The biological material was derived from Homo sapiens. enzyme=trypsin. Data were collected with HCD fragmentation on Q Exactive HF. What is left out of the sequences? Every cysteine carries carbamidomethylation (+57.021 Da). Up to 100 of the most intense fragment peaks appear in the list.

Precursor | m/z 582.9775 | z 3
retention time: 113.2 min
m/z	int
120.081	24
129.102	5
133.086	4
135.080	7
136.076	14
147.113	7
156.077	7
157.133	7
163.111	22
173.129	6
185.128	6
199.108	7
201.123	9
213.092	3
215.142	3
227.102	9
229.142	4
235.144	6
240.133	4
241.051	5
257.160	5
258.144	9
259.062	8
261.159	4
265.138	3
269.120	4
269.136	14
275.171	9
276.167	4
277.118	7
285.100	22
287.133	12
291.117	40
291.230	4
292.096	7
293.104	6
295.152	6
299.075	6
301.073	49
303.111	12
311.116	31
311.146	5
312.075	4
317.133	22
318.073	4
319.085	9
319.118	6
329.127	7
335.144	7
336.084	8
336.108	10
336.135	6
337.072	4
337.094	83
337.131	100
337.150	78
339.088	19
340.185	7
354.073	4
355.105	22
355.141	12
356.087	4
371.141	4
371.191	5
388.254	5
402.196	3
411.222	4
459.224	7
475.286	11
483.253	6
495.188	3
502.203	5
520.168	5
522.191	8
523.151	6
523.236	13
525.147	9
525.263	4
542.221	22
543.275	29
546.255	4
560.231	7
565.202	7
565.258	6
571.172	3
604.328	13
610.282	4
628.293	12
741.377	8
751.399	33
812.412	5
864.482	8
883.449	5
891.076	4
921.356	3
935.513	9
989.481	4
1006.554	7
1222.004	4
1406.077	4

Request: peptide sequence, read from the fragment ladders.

The precursor is at m/z 582.9775, its charge is 3+, and its neutral mass is 1745.911 Da.

y ladder as read from the C-terminus, with water plus a proton (19.018) as the base:
y1 147.113: +128.095 = K
y2 275.171: +128.058 = Q
y3 388.254: +113.083 = L/I
y4 475.286: +87.032 = S
y5 604.328: +129.042 = E
y6 751.399: +147.071 = F
y7 864.482: +113.083 = L/I
y8 935.513: +71.031 = A
y9 1006.554: +71.041 = A
Remaining mass between the last y ion and MH+: 740.36 = a gap that this step does not resolve

b-ion series, N-terminus onward, starting at 1.007 (a proton):
b2 201.123: +200.116 = possibly L/I + S, or T + V
b4 402.196: +201.073 = possibly N + S
b6 628.293: +226.097 = possibly E + P
b7 741.377: +113.084 = L/I
b8 812.412: +71.035 = A
b9 883.449: +71.037 = A

Sequence with mass gaps: <200.116><201.073><226.097>LAALFESLQK. Mass does not tell L from I, so L stands for either.

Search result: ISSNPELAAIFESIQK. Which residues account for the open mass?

IS weighs 200.116, for the gap of 200.116.
SN weighs 201.075, for the gap of 201.073.
PE weighs 226.095, for the gap of 226.097.
Whole peptide: calculated 1745.920 Da, measured 1745.911.

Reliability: 99%
Peak assignments: 147.113 -> y1, 275.171 -> y2, 388.254 -> y3, 475.286 -> y4, 604.328 -> y5, 751.399 -> y6, 864.482 -> y7, 935.513 -> y8, 1006.554 -> y9, 201.123 -> b2, 402.196 -> b4, 628.293 -> b6, 741.377 -> b7, 812.412 -> b8, 883.449 -> b9, 129.102 -> y1-H2O, 257.160 -> y2-H2O, 258.144 -> y2-NH3, 229.142 -> y4-H2O++, 610.282 -> b6-H2O, 173.129 -> a2, 120.081 -> immonium F